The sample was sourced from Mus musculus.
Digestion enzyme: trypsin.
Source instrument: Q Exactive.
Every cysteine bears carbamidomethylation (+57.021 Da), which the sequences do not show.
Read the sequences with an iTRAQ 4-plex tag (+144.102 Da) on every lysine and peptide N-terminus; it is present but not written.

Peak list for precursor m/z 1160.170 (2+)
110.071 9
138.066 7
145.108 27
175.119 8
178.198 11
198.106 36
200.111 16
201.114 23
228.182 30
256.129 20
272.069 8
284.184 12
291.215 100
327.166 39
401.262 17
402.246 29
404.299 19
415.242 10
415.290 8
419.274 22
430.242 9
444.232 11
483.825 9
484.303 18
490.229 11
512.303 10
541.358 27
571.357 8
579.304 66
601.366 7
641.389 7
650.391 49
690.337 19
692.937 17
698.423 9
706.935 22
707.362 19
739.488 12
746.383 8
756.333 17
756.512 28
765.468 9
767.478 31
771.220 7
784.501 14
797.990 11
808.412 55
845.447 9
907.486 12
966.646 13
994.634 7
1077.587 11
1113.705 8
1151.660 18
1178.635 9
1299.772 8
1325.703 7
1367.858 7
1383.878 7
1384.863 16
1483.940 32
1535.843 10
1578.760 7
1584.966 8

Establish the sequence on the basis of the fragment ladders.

Precursor m/z = 1160.170, charge = 2+, neutral mass = 2318.325 Da.

y series, read from the C-terminus, starting from water plus a proton (19.018):
y1 291.215: +272.197 = K(+144.10)
y2 419.274: +128.059 = Q
y3 579.304: +160.030 = C(+57.02)
y4 707.362: +128.058 = Q
y5 808.412: +101.050 = T
y6 907.486: +99.074 = V
y8 1077.587: +170.101 = possibly A + V, or G + L/I (order not shown)
y9 1178.635: +101.048 = T
y10 1325.703: +147.068 = F
y12 1535.843: +210.140 = possibly L/I + P (order not shown)
Gap from the last y ion to MH+: 783.49 = a gap of unknown composition

b series read N-terminus first; origin at a proton (1.007):
b? 512.303: +511.296 = a gap of unknown composition
b? 784.501: +272.198 = K(+144.10)
b? 994.634: +210.133 = possibly L/I + P (order not shown)
b? 1299.772: +305.138 = a gap of unknown composition

Given the precursor mass, the b ion at 1299.772 and the y ion at 1077.587 break bonds that are 57.02 apart: G
Given the precursor mass, the b ion at 1299.772 and the y ion at 907.486 break bonds that are 113.08 apart: L/I

Sequence with mass gaps: [511.296]K[210.133]FTGLVTQCQK. Mass does not tell L from I, so L stands for either.

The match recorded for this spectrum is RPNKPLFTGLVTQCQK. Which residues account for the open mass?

Gap 511.296 -> (itraq4)-RPN (511.299)
Gap 210.133 -> PL (210.137)
The peptide's calculated mass is 2318.326 Da.

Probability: 0.99
Ions assigned: 291.22 (y_1), 419.27 (y_2), 579.30 (y_3), 707.36 (y_4), 808.41 (y_5), 907.49 (y_6), 1077.59 (y_8), 1178.64 (y_9), 1325.70 (y_10), 1535.84 (y_12), 512.30 (b_3), 784.50 (b_4), 994.63 (b_6), 1299.77 (b_9), 650.39 (b_9++), 706.94 (b_10++), 401.26 (y_2-H2O), 402.25 (y_2-NH3), 690.34 (y_4-NH3), 767.48 (b_4-NH3), 641.39 (b_9-H2O++), 698.42 (b_10-NH3++), 797.99 (b_12-H2O++), 756.51 (a_4), 966.65 (a_6), 1151.66 (p-NH3++), 484.30 (internal PNK), 145.11 (tag ion)